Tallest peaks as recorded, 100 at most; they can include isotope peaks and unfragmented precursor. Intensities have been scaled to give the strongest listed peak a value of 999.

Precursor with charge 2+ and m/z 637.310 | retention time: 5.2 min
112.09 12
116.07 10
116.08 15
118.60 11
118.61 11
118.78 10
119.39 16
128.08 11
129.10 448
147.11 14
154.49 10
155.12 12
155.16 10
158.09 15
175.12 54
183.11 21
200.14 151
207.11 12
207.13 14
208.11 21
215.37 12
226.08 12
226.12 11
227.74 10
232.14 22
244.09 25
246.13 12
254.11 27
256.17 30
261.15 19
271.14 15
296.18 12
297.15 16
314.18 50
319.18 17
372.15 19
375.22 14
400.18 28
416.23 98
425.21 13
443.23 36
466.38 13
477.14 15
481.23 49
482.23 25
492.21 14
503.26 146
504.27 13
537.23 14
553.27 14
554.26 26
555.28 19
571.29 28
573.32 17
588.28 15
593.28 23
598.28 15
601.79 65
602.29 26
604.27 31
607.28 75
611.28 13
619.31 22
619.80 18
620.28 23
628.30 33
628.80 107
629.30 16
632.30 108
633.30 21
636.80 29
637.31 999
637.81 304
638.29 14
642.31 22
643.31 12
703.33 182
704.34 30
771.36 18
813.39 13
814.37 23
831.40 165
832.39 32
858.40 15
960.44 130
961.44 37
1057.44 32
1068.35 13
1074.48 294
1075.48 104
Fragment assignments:
y(1) 175.12
y(2) 232.14
y(3) 319.18
y(4) 416.23
y(5) 503.26
y(6) 632.30
y(7) 703.33
y(8) 831.40
y(9) 960.44
y(10) 1074.48
y(11) 2+ 601.79
b(2) 200.14
b(3) 314.18
b(4) 443.23
b(5) 571.29
b(6) 642.31
b(7) 771.36
b(8) 858.40
y(1)-NH3 158.09
y(8)-H2O 813.39
y(8)-NH3 814.37
y(10)-NH3 1057.44
y(11)-NH3 2+ 593.28
b(2)-NH3 183.11
b(3)-H2O 296.18
b(3)-NH3 297.15
b(4)-H2O 425.21
b(5)-H2O 553.27
b(5)-NH3 554.26
precursor-H2O 2+ 628.30
precursor-NH3 2+ 628.80
precursor 2+ 637.31
NE-H2O internal 226.08
NE internal 244.09
NEQ internal 372.15
imm R-NH3 112.09
y(5) iso1 504.27
y(11) 2+ iso1 602.29
precursor-NH3 2+ iso1 629.30
y(6) iso1 633.30
precursor 2+ iso1 637.81
b(6) iso1 643.31
y(7) iso1 704.34
y(8) iso1 832.39
y(9) iso1 961.44
y(10) iso1 1075.48
Hits: {"AKNEQAESPSGR": 0.99}
Calculated monoisotopic mass: 1272.6058 Da
Matched intensity: 74%
Neutral mass: 1272.605 Da
Order not fixed by the main ion series: none

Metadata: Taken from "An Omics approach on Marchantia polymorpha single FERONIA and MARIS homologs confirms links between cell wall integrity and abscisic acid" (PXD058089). The sample under study is from Marchantia polymorpha. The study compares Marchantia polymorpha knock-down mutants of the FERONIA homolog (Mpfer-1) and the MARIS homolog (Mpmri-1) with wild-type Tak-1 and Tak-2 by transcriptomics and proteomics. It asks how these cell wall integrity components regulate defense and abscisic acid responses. Sample conditions: run type: fraction series; material: thallus with rhizoids; pooled conditions: Tak-1, Tak-2, Mpfer-1, Mpmri-1; extract: strong cation exchange fractionation; fraction: SCX fraction 7. Enzymatic digestion was performed using trypsin. Fragmentation: HCD; instrument: Q Exactive Plus.